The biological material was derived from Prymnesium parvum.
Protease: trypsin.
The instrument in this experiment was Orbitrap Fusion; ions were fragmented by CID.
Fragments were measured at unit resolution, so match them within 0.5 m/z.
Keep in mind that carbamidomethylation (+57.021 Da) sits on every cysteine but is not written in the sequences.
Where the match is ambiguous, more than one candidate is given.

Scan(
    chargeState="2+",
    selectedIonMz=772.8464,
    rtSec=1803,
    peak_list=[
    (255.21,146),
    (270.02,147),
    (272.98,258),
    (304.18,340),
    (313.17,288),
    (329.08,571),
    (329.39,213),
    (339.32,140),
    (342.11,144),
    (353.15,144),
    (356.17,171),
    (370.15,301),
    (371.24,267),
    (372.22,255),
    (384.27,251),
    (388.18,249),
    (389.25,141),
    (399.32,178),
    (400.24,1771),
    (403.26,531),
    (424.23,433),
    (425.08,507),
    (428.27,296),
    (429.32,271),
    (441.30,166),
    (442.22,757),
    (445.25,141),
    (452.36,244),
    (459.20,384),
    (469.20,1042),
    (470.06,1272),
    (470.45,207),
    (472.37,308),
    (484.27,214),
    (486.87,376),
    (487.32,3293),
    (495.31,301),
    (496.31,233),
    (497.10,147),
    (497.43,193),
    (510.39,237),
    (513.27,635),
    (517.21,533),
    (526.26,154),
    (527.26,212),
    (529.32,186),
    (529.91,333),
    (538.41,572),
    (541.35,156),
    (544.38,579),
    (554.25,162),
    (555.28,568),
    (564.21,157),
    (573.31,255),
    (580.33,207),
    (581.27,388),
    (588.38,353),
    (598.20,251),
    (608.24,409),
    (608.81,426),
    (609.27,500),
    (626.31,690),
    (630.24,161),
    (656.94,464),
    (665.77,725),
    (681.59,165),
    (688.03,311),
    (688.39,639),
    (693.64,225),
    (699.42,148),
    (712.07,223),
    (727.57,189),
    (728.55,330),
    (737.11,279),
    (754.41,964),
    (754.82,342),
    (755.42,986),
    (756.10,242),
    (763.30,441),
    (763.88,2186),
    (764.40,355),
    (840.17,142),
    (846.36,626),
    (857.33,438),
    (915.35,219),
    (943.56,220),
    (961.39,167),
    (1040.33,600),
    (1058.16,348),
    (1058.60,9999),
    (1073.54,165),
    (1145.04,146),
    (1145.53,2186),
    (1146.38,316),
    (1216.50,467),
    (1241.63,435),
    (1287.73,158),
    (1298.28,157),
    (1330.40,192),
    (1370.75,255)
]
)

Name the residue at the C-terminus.
R (arginine).

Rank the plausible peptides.
DVNASPDGTGNNVER (very strong, 99%)

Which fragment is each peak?
304.18 (y2+) | 329.08 (b3+) | 400.24 (b4+) | 403.26 (y3+) | 459.20 (a5+) | 469.20 (b5-H2O+) | 470.06 (b5-NH3+) | 487.32 (b5+) | 517.21 (y4+) | 688.39 (y6+) | 763.88 (precursor-H2O++) | 846.36 (y8+) | 857.33 (b9+) | 943.56 (y9-H2O+) | 1058.60 (y10+) | 1145.53 (y11+) | 1146.38 (y11+ M+1) | 1216.50 (y12+) | 1241.63 (b13+) | 1370.75 (b14+)

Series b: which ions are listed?
b3, b4, b5, b9, b13 and b14.

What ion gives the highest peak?
At m/z 1058.60 the ion is y10+, which denotes the last 10 residues (PDGTGNNVER), charge 1+.